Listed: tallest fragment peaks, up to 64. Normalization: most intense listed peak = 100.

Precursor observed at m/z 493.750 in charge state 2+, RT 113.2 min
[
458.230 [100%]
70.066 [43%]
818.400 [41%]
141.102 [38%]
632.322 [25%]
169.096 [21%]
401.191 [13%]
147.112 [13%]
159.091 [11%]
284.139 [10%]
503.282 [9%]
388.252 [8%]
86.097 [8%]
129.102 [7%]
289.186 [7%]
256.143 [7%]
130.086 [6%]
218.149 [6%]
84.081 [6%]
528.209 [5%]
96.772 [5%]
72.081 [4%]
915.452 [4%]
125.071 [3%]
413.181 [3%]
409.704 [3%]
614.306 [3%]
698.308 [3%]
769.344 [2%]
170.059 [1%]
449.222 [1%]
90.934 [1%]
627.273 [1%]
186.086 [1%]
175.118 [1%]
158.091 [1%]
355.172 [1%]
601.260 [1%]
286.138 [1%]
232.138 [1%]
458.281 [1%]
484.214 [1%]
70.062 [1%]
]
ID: APWEDVAAK, 0.99
Formula: C45H67N11O14 | Bonds covered: 8 of 8 | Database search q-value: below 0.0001 | Order not fixed by the main ion series: none
Peak identities:
| m/z | ion |
|---|---|
| 70.07 | imm(P) |
| 72.08 | imm(V) |
| 84.08 | imm(K-NH3) |
| 129.10 | y1-H2O |
| 130.09 | y1-NH3 |
| 141.10 | a2 |
| 147.11 | y1 |
| 159.09 | imm(W) |
| 169.10 | b2 |
| 218.15 | y2 |
| 256.14 | internal PW-CO |
| 284.14 | internal PW |
| 286.14 | internal DVA |
| 289.19 | y3 |
| 355.17 | b3 |
| 388.25 | y4 |
| 401.19 | y7-NH3(2+) |
| 409.70 | y7(2+) |
| 413.18 | internal PWE |
| 449.22 | y8-H2O(2+) |
| 458.23 | y8(2+) |
| 484.21 | b4 |
| 503.28 | y5 |
| 528.21 | internal PWED |
| 614.31 | y6-H2O |
| 627.27 | internal PWEDV |
| 632.32 | y6 |
| 698.31 | b6 |
| 769.34 | b7 |
| 818.40 | y7 |
| 915.45 | y8 |

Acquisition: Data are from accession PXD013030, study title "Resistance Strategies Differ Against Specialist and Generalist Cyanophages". Sample conditions: organism: Synechococcus; treatment: cyanophage infection. The protease here was trypsin. Instrument used: Q Exactive. Fragmentation used: HCD.